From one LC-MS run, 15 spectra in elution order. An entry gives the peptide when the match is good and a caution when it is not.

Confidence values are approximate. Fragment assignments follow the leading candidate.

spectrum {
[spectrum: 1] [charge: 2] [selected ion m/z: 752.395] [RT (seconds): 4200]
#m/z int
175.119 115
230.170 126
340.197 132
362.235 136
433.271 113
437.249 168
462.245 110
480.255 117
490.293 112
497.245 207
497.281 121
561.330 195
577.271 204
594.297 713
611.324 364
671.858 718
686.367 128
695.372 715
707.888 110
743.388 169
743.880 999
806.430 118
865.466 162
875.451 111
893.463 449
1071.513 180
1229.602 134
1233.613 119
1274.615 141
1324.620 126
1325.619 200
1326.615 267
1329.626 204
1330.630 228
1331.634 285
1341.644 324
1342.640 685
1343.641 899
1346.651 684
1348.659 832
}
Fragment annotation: 611.324 y6 | 1071.513 y12 | 362.235 b1 | 433.271 b2 | 490.293 b3 | 561.330 b4 | 806.430 b7 | 893.463 b8 | 686.367 b13++ | 497.245 y5-NH3 | 594.297 y6-NH3 | 875.451 b8-H2O | 865.466 a8 | 743.388 precursor-H2O++ | 743.880 precursor-NH3++
What it could be:
* [+304.2071]-GAGATSGSPPAGRN: confident, 99%
Mods: a TMTpro tag on the N-terminus
Elemental formula: C55[13C]7H103N19[15N]2O22
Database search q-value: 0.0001
Protein match: Methylated-DNA--protein-cysteine methyltransferase (MGMT, P16455)
Position in protein: 194-207
Order not shown by the fragments: T5-G7, P9-R13

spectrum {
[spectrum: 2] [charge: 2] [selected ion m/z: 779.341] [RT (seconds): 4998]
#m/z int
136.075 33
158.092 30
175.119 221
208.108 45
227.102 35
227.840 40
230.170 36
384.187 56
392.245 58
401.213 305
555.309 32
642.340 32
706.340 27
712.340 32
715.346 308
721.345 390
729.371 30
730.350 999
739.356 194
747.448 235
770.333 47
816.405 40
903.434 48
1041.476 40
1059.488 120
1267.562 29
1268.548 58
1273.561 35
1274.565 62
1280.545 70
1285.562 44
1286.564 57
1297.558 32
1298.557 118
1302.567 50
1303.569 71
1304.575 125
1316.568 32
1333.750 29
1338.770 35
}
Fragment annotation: 175.119 y1 | 401.213 y3 | 392.245 b1 | 555.309 b2 | 642.340 b3 | 729.371 b4 | 816.405 b5 | 903.434 b6 | 158.092 y1-NH3 | 384.187 y3-NH3 | 1059.488 b8-H3PO4 | 730.350 precursor-H3PO4++ | 770.333 precursor-H2O++ | 227.102 int(PE) | 136.075 immonium Y
What it could be:
* [+304.2071]-SYSSSSSS[+79.9663]PER: fairly confident, 90%
* [+304.2071]-SYSSSSS[+79.9663]SPER: doubtful, 5%
Positional isomers that this scan does not fully resolve.
Mods: a TMTpro tag on the N-terminus and phosphorylation on S8
Elemental formula: C54[13C]7H98N15[15N]2O28P
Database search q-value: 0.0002
Protein match: Zinc finger Ran-binding domain-containing protein 2 (ZRANB2, O95218)
Position in protein: 273-283
Order not shown by the fragments: S7-S8, P9-E10

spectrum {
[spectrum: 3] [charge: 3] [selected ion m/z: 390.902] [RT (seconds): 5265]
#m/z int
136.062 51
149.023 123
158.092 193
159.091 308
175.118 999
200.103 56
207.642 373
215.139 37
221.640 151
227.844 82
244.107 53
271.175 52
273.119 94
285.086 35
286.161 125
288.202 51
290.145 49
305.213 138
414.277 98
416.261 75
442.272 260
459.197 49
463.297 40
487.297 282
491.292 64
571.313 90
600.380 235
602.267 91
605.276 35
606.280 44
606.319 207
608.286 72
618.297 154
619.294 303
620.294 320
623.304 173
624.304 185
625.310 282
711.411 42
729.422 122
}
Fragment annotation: 175.118 y1 | 288.202 y2 | 416.261 y3 | 487.297 y4 | 600.380 y5 | 729.422 y6 | 442.272 b1 | 221.640 b1++ | 571.313 b2 | 286.161 b2++ | 158.092 y1-NH3 | 271.175 y2-NH3 | 711.411 y6-H2O | 414.277 a1 | 200.103 int(AQ) | 305.213 whole tag
What it could be:
* [+304.2071]-HELAQLR: confident, 99%
Mods: a TMTpro tag on the N-terminus
Elemental formula: C45[13C]7H88N14[15N]2O14
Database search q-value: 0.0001
Protein match: Huntingtin-interacting protein 1-related protein (HIP1R, O75146)
Position in protein: 414-420
Order not shown by the fragments: none

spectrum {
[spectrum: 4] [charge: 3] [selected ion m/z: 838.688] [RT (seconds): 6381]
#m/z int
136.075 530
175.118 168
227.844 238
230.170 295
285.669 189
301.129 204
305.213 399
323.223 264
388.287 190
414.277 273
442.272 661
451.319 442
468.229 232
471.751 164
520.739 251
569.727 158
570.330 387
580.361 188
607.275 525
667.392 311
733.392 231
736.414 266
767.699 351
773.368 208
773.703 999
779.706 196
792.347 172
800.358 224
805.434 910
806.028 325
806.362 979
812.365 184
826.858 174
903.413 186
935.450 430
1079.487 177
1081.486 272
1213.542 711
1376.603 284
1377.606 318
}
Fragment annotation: 451.319 y1 | 580.361 y2 | 667.392 y3 | 569.727 y6++ | 442.272 b1 | 570.330 b2 | 285.669 b2++ | 733.392 b3 | 935.450 b5 | 468.229 b5++ | 1213.542 b7 | 607.275 b7++ | 1376.603 b8 | 736.414 y4-H3PO4 | 903.413 y5-H3PO4 | 520.739 y6-H3PO4++ | 1081.486 b6-NH3 | 414.277 a1 | 806.028 precursor-H3PO4+++ | 301.129 int(YH) | 136.075 immonium Y | 305.213 whole tag | 1377.606 b8 iso1
What it could be:
* [+304.2071]-HQYSDYDYHS[+79.9663]S[+79.9663]SEK[+304.2071]: fairly confident, 95%
Mods: a TMTpro tag on the N-terminus, phosphorylation on S10, phosphorylation on S11 and a TMTpro tag on K14
Elemental formula: C91[13C]14H152N22[15N]4O41P2
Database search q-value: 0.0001
Protein match: Tight junction protein 2 (TJP2, Q9UDY2)
Position in protein: 421-434
Order not shown by the fragments: S4-D5, Y6-D7, H9-S11

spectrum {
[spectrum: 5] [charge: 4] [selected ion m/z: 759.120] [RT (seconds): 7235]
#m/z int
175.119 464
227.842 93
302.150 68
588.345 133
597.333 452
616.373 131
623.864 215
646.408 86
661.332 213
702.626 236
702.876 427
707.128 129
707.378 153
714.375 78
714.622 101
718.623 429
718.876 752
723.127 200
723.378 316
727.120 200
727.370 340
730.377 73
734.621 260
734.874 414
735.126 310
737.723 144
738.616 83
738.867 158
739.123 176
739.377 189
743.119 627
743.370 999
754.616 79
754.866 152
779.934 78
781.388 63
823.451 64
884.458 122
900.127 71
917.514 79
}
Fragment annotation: 175.119 y1 | 661.332 y5 | 588.345 b8++ | 623.864 b9++ | 779.934 b13++ | 823.451 b14++ | 597.333 y5-CH4SO | 616.373 b3-NH3 | 917.514 b6-NH3 | 734.621 precursor-H3PO4++++ | 743.119 precursor-CH4SO++++ | 754.616 precursor-H2O++++ | 754.866 precursor-NH3++++ | 734.874 precursor-H3PO4++++ iso1 | 735.126 precursor-H3PO4++++ iso2 | 743.370 precursor-CH4SO++++ iso1
What it could be:
* [+304.2071]-TARPFGIQAPGGTSQM[+15.9949]ERS[+79.9663]PM[+15.9949]LER: fairly confident, 85%
* [+304.2071]-TARPFGIQAPGGTS[+79.9663]QM[+15.9949]ERSPM[+15.9949]LER: doubtful, 5%
Positional isomers that this scan does not fully resolve.
Mods: a TMTpro tag on the N-terminus, oxidation on M16, phosphorylation on S19 and oxidation on M21
Elemental formula: C118[13C]7H207N36[15N]2O43PS2
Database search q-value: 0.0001
Protein match: Synaptopodin (SYNPO, Q8N3V7)
Position in protein: 483-506
Order not shown by the fragments: T1-Q8, P10-T13, Q15-S19, P20-E23

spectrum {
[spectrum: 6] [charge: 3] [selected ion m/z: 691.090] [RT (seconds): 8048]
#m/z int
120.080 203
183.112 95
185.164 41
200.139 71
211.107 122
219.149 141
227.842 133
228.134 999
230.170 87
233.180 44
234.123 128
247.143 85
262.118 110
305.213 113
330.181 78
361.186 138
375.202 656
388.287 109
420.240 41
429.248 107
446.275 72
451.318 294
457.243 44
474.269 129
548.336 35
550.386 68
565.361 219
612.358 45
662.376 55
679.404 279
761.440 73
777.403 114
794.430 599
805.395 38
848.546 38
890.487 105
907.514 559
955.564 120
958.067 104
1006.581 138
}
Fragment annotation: 451.318 y1 | 550.386 y2 | 848.546 y5 | 420.240 b1 | 612.358 b5++ | 761.440 b8++ | 305.213 whole tag
What it could be:
* [+304.2071]-DK[+304.2071]ELEGLQVK[+304.2071]: fairly confident, 90%
Mods: a TMTpro tag on the N-terminus, a TMTpro tag on K2 and a TMTpro tag on K10
Elemental formula: C74[13C]21H162N16[15N]6O27
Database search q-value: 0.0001
Protein match: Alpha-taxilin (TXLNA, P40222)
Position in protein: 454-463
Order not shown by the fragments: K2-E5, G6-Q8

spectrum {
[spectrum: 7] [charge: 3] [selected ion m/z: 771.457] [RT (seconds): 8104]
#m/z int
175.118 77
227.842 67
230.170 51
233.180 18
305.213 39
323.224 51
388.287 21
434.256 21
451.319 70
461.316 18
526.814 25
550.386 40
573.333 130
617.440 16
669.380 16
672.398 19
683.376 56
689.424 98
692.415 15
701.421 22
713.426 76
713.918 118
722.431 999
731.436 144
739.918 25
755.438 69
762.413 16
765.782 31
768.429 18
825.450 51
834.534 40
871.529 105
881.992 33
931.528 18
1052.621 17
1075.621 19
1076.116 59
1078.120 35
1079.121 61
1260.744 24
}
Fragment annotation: 451.319 y1 | 550.386 y2 | 834.534 y5 | 1260.744 y9 | 434.256 b1 | 1052.621 b4 | 526.814 b4++ | 683.376 b7++ | 739.918 b8++ | 768.429 b9++ | 825.450 b10++ | 881.992 b11++ | 931.528 b12++ | 765.782 precursor-NH3+++ | 305.213 whole tag
What it could be:
* [+304.2071]-EGK[+304.2071]EPSEIGNLVK[+304.2071]: confident, 99%
Mods: a TMTpro tag on the N-terminus, a TMTpro tag on K3 and a TMTpro tag on K13
Elemental formula: C84[13C]21H177N19[15N]6O31
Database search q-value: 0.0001
Protein match: Microtubule-actin cross-linking factor 1, isoforms 1/2/3/4/5 (MACF1, Q9UPN3)
Position in protein: 3958-3970
Order not shown by the fragments: G2-E4, P5-E7

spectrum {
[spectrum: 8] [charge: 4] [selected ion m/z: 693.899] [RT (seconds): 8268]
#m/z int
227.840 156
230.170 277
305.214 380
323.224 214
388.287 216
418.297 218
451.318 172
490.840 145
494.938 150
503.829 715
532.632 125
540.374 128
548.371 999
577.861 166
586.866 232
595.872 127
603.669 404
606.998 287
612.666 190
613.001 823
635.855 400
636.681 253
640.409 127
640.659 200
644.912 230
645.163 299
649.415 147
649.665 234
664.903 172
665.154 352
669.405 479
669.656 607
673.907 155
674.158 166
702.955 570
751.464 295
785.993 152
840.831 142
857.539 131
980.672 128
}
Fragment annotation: 451.318 y1 | 548.371 y2 | 980.672 y3 | 490.840 y3++ | 540.374 y4++ | 702.955 y7++ | 418.297 b1 | 785.993 y9-H3PO4++ | 503.829 b4-H3PO4++ | 635.855 b6-H3PO4++ | 669.405 precursor-H3PO4++++ | 857.539 int(PEVVK[+304.2071]) | 305.214 whole tag | 669.656 precursor-H3PO4++++ iso1
What it could be:
* [+304.2071]-IK[+304.2071]SS[+79.9663]PS[+79.9663]PEVVK[+304.2071]PK[+304.2071]: fairly confident, 90%
* [+304.2071]-IK[+304.2071]S[+79.9663]SPS[+79.9663]PEVVK[+304.2071]PK[+304.2071]: doubtful, 10%
Positional isomers that this scan does not fully resolve.
Mods: a TMTpro tag on the N-terminus, a TMTpro tag on K2, phosphorylation on S4, phosphorylation on S6, a TMTpro tag on K11 and a TMTpro tag on K13
Elemental formula: C95[13C]28H212N20[15N]8O37P2
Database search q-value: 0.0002
Protein match: Probable JmjC domain-containing histone demethylation protein 2C (JMJD1C, Q15652)
Position in protein: 636-648
Order not shown by the fragments: K2-S6, P7-V9

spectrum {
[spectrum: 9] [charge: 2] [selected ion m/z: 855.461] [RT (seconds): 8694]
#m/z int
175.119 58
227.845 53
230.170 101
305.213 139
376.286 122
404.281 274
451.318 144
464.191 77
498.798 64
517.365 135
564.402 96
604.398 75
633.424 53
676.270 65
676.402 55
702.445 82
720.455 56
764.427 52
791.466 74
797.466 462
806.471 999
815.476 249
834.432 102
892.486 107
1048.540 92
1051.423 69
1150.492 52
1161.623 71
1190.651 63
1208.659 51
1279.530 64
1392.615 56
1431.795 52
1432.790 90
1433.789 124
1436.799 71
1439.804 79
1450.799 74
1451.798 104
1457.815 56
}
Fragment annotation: 451.318 y1 | 564.402 y2 | 404.281 b1 | 517.365 b2 | 604.398 b3 | 764.427 b4 | 892.486 b5 | 633.424 y3-H3PO4 | 720.455 y4-H3PO4 | 1208.659 y8-H3PO4 | 1048.540 b7-H3PO4 | 1161.623 b8-H3PO4 | 376.286 a1 | 806.471 precursor-H3PO4++ | 305.213 whole tag
What it could be:
* [+304.2071]-VLSC[+57.0215]QSS[+79.9663]LK[+304.2071]: fairly confident, 90%
* [+304.2071]-VLSC[+57.0215]QS[+79.9663]SLK[+304.2071]: doubtful, 10%
Positional isomers that this scan does not fully resolve.
Mods: a TMTpro tag on the N-terminus, carbamidomethylation on C4, phosphorylation on S7 and a TMTpro tag on K9
Elemental formula: C58[13C]14H127N14[15N]4O24PS
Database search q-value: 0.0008
Protein match: Sal-like protein 4 (SALL4, Q9UJQ4)
Position in protein: 574-582
Order not shown by the fragments: S6-S7
Looks chimeric with: [+304.2071]-RVM[+15.9949]QPQILEVNFNPDC[+57.0215]ER (3+, m/z 855.77): 175.119 y1 | 464.191 y3 | 676.270 y5 | 1051.423 y8 | 1150.492 y9 | 1279.530 y10 | 1392.615 y11

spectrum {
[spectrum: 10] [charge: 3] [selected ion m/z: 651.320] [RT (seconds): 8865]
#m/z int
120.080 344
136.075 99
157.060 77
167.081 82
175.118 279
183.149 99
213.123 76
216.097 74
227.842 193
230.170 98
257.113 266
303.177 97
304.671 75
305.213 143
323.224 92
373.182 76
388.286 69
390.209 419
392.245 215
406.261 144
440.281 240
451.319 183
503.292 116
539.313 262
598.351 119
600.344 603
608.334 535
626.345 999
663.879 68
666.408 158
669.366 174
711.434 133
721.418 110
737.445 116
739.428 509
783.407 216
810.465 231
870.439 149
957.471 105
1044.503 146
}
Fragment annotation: 175.118 y1 | 303.177 y2 | 390.209 y3 | 503.292 y4 | 600.344 y5 | 392.245 b1 | 539.313 b2 | 626.345 b3 | 739.428 b4 | 810.465 b5 | 373.182 y3-NH3 | 669.366 y6-H3PO4 | 783.407 y7-H3PO4 | 870.439 y8-H3PO4 | 957.471 y9-H3PO4 | 1044.503 y10-H3PO4 | 608.334 b3-H2O | 721.418 b4-H2O | 598.351 a3 | 711.434 a4 | 216.097 int(SQ) | 120.080 immonium F | 305.213 whole tag
What it could be:
* [+304.2071]-SFSLASSSNS[+79.9663]PISQR: confident, 99%
Mods: a TMTpro tag on the N-terminus and phosphorylation on S10
Elemental formula: C73[13C]7H132N21[15N]2O31P
Protein match: Oxysterol-binding protein-related protein 11 (OSBPL11, Q9BXB4)
Position in protein: 172-186
Order not shown by the fragments: S6-S10

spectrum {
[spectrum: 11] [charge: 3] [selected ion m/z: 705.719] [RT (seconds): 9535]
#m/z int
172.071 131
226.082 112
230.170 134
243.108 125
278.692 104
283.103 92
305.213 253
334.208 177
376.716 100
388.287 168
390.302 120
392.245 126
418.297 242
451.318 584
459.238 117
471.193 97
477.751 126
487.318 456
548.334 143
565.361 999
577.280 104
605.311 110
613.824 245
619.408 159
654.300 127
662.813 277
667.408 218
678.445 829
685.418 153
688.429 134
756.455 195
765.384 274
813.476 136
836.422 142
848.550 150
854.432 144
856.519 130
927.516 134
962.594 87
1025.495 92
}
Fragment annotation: 451.318 y1 | 565.361 y2 | 678.445 y3 | 848.550 y5 | 962.594 y6 | 418.297 b1 | 854.432 b5 | 1025.495 b7 | 548.334 y2-NH3 | 487.318 b2-H3PO4 | 685.418 b4-H3PO4 | 765.384 b4-H2O | 756.455 b5-H3PO4 | 836.422 b5-H2O | 813.476 b6-H3PO4 | 927.516 b7-H3PO4 | 390.302 a1 | 172.071 int(GN) | 243.108 int(NQ) | 305.213 whole tag
What it could be:
* [+304.2071]-IS[+79.9663]PTAGNQNGLLNK[+304.2071]: confident, 99%
Mods: a TMTpro tag on the N-terminus, phosphorylation on S2 and a TMTpro tag on K14
Elemental formula: C76[13C]14H154N21[15N]4O30P
Protein match: Autism susceptibility gene 2 protein (AUTS2, Q8WXX7)
Position in protein: 1197-1210
Order not shown by the fragments: S2-A5, G6-N7, G10-L11

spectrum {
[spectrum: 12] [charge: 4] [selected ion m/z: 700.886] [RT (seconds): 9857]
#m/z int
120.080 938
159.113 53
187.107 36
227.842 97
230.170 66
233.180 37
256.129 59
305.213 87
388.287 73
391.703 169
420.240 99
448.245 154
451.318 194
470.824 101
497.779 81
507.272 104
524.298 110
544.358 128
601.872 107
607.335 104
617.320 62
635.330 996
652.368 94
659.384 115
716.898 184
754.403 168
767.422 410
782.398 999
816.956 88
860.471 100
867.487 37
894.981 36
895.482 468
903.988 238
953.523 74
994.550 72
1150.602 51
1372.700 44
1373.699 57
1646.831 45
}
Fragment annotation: 451.318 y1 | 470.824 y3++ | 544.358 y4++ | 601.872 y5++ | 659.384 y6++ | 716.898 y7++ | 767.422 y8++ | 816.956 y9++ | 860.471 y10++ | 903.988 y11++ | 953.523 y12++ | 420.240 b1 | 507.272 b2 | 635.330 b3 | 782.398 b4 | 895.482 b5 | 994.550 b6 | 894.981 y11-H2O++ | 617.320 b3-H2O | 1150.602 b8-H2O | 607.335 a3 | 754.403 a4 | 867.487 a5 | 159.113 int(VS-CO) | 187.107 int(VS) | 120.080 immonium F | 305.213 whole tag
What it could be:
* [+304.2071]-DSQFLVSSVTDDDFGK[+304.2071]K[+304.2071]: confident, 99%
Mods: a TMTpro tag on the N-terminus, a TMTpro tag on K16 and a TMTpro tag on K17
Elemental formula: C106[13C]21H201N23[15N]6O40
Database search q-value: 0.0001
Protein match: NF-X1-type zinc finger protein NFXL1 (NFXL1, Q6ZNB6)
Position in protein: 194-210
Order not shown by the fragments: G15-K16

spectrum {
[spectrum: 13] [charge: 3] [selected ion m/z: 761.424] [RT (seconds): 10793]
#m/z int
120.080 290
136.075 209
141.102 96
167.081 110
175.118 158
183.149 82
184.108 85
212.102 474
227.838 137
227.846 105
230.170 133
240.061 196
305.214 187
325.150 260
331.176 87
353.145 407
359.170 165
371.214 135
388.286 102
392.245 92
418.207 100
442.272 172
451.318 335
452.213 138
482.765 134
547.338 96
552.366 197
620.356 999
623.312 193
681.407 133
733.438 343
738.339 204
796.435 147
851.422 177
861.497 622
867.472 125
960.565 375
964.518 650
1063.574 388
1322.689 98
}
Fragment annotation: 451.318 y1 | 552.366 y2 | 681.407 y3 | 796.435 y4 | 867.472 y5 | 964.518 y6 | 482.765 y6++ | 1322.689 y9 | 392.245 b1 | 620.356 b3 | 733.438 b4 | 861.497 b5 | 960.565 b6 | 184.108 int(PN-CO) | 212.102 int(PN) | 359.170 int(PNF) | 120.080 immonium F | 305.214 whole tag
What it could be:
* [+304.2071]-SLDIQVPNFPADETK[+304.2071]: confident, 99%
Mods: a TMTpro tag on the N-terminus and a TMTpro tag on K15
Elemental formula: C90[13C]14H166N20[15N]4O32
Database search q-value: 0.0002
Protein match: Glutamine--tRNA ligase (QARS1, P47897)
Position in protein: 587-601
Order not shown by the fragments: L2-D3, P7-F9

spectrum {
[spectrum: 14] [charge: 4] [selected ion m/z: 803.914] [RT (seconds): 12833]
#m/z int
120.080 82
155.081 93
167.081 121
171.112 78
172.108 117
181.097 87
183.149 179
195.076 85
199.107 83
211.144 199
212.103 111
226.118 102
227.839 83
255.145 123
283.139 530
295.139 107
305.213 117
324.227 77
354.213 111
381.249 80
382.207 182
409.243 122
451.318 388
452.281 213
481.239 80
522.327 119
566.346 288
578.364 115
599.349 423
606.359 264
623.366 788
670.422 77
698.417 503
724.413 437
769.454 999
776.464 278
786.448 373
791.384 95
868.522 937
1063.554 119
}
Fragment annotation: 451.318 y1 | 566.346 y2 | 623.366 y3 | 724.413 y4 | 452.281 b1 | 599.349 b2 | 698.417 b3 | 769.454 b4 | 868.522 b5 | 670.422 a3 | 155.081 int(PG) | 171.112 int(VA) | 226.118 int(PQ) | 283.139 int(PGQ) | 382.207 int(VPGQ) | 120.080 immonium F | 305.213 whole tag
What it could be:
* [+304.2071]-FFVAVPGQVIS[+79.9663]PQSSSSGTDLTGDK[+304.2071]: tentative, 50%
* [+304.2071]-FFVAVPGQVISPQS[+79.9663]SSSGTDLTGDK[+304.2071]: doubtful, 10%
* [+304.2071]-FFVAVPGQVISPQSSS[+79.9663]SGTDLTGDK[+304.2071]: doubtful, 10%
* [+304.2071]-FFVAVPGQVISPQSSSS[+79.9663]GTDLTGDK[+304.2071]: doubtful, 10%
Positional isomers that this scan does not fully resolve.

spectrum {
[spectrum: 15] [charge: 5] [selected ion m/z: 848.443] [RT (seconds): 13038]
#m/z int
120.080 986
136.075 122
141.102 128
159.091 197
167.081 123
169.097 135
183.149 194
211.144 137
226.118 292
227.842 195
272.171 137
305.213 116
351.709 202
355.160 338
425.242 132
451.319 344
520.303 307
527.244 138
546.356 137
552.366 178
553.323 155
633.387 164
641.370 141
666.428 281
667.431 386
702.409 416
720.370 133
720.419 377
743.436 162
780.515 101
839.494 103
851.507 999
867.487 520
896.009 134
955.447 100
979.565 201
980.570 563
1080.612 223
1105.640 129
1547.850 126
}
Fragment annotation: 272.171 y2 | 641.370 y5 | 851.507 y7 | 979.565 y8 | 1080.612 y9 | 1547.850 y13 | 520.303 b2 | 633.387 b3 | 720.419 b4 | 867.487 b5 | 980.570 b6 | 702.409 b4-H2O | 839.494 a5 | 141.102 int(PA-CO) | 169.097 int(PA) | 183.149 int(LP-CO) | 211.144 int(LP) | 226.118 int(PQ) | 355.160 int(PQE) | 527.244 int(PTEAQ) | 120.080 immonium F | 136.075 immonium Y | 305.213 whole tag
What it could be:
* [+304.2071]-SQLSFLPTEAQAQVS[+79.9663]PPPPYPAPQELTQPLLQQPR: tentative, 45%
* [+304.2071]-SQLSFLPTEAQAQVSPPPPY[+79.9663]PAPQELTQPLLQQPR: doubtful, 35%
* [+304.2071]-SQLSFLPT[+79.9663]EAQAQVSPPPPYPAPQELTQPLLQQPR: doubtful, 10%
Positional isomers that this scan does not fully resolve.
Protein match: CREB-regulated transcription coactivator 3 (CRTC3, Q6UUV7)
Position in protein: 429-463

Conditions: Biological source: Homo sapiens. Cell pellets lysed in guanidine HCl, reduced, alkylated, LysC/trypsin digested, TMTpro 18-plex labelled and pooled; TiO2 phosphopeptide enrichment with flow-through kept; high-pH reversed-phase fractionation; Orbitrap LC-MS/MS with HCD MS2. Conditions of this sample: method: TMTpro 18-plex, Orbitrap HCD MS2. Peptides were produced with trypsin as the protease. Spectra were acquired by HCD fragmentation.